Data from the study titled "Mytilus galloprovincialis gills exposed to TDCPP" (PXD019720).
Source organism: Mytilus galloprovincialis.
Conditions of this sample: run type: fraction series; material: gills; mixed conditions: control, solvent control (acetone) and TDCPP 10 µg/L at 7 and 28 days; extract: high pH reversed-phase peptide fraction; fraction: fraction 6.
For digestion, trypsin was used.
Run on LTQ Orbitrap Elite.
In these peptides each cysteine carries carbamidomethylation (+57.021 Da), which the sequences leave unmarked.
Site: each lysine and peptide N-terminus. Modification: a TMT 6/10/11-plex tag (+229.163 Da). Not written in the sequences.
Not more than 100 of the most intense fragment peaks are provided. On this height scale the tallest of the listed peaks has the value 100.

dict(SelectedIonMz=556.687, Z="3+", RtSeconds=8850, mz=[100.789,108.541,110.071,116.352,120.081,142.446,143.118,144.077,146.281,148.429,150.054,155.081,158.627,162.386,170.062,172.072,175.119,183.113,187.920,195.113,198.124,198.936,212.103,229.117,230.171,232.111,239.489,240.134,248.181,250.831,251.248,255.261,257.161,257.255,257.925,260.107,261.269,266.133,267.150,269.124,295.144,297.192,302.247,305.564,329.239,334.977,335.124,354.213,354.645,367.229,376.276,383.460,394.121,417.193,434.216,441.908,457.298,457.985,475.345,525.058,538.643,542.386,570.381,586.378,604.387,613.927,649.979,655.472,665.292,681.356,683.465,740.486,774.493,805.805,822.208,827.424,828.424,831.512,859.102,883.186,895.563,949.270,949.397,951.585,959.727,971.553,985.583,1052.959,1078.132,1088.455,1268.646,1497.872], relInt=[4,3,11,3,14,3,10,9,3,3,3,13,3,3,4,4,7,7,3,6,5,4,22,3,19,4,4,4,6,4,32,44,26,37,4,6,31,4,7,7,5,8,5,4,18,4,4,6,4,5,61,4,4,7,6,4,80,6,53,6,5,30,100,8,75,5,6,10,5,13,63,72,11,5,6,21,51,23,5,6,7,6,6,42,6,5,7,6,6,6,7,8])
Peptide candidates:
- VQIIGPGGIEVK, probability 0.99
Modified residues: only the fixed ones; Elemental formula: C71[13C]8H136N16[15N]2O20; Monoisotopic mass: 1667.0387 Da; Cleavages seen: 11 of 11; Protein's organism: Mytilus galloprovincialis; Observed mass: 1667.039 Da
Peak annotations: int. GP at 155.08, int. GPG at 212.10, int. EV at 229.12, intact tag at 230.17, int. GPGG at 269.12, b1 at 329.24, y1 at 376.28, b2 at 457.30, y2 at 475.35, a3 at 542.39, b3 at 570.38, y3-H2O at 586.38, y3 at 604.39, a4 at 655.47, b4 at 683.47, b5 at 740.49, y5 at 774.49, y6 at 831.51, b8 at 951.59, y8 at 985.58